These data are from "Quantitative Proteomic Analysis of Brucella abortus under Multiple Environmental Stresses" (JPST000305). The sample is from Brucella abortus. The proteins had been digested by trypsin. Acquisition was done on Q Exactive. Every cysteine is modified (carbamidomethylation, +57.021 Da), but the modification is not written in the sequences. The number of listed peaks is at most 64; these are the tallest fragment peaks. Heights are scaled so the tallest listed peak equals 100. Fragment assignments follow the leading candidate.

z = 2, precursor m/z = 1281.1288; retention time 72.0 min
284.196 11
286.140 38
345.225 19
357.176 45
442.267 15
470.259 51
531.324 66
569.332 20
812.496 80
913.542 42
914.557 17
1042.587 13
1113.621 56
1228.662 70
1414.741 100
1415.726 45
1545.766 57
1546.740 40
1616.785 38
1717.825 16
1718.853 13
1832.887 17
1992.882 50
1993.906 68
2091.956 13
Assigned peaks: y3 (345.225); y5 (531.324); y8 (812.496); y9 (913.542); y10 (1042.587); y11 (1113.621); y12 (1228.662); y13 (1414.741); y14 (1545.766); y15 (1616.785); y16 (1717.825); y17 (1832.887); y18 (1992.882); y19 (2091.956); b3 (286.140); b4 (357.176); b5 (470.259); b6 (569.332); a5 (442.267); internal VAL (284.196)
Sequence: ADVALVCDTAMWDAETPAISVGLR
How sure: 0.99
Alternatives: none close
Modifications: only the fixed ones | Chemical formula: C110H177N29O37S2 | Calculated monoisotopic mass: 2560.2302 Da | Explained intensity: 82% | Protein match: Peptidase, M20/M25/M40 family (BruAb1_0118, Q57FQ0) | Position in protein: 187-210 | Taxon: Brucella abortus